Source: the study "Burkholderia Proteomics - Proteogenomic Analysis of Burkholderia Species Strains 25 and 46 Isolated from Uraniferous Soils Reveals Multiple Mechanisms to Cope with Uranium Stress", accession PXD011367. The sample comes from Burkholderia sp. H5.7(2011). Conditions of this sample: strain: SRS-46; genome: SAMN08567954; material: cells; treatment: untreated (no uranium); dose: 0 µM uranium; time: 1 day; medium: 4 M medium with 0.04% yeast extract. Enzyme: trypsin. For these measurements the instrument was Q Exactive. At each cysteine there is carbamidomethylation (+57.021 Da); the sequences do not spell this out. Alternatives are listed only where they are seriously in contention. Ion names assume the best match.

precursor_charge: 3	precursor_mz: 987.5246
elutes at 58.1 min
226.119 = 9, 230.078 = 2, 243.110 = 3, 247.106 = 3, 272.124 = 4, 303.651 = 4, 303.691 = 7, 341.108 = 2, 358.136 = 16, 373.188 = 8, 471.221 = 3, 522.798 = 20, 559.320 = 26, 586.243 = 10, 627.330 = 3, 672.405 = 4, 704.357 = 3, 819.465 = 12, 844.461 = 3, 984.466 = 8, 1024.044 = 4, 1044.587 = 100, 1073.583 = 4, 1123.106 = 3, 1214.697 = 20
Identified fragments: 226.119 int PQ | 230.078 b2+ | 243.110 int NQ | 272.124 int PSS | 341.108 b3-NH3+ | 358.136 b3+ | 373.188 int PQF | 471.221 b4+ | 522.798 y9++ | 559.320 y5+ | 586.243 b5+ | 672.405 y6+ | 984.466 b9+ | 1044.587 y9+ | 1214.697 y11+
Proposed sequence: DNQLDPTTVLGSYTGAIGIPQFLPSSIR [0.90]
Mods: none
Theoretical neutral mass: 2959.5291 Da
Precursor mass error: +7.7 ppm
Matched intensity: 84%
Bonds covered: 9 of 27
Precursor neutral mass: 2959.552 Da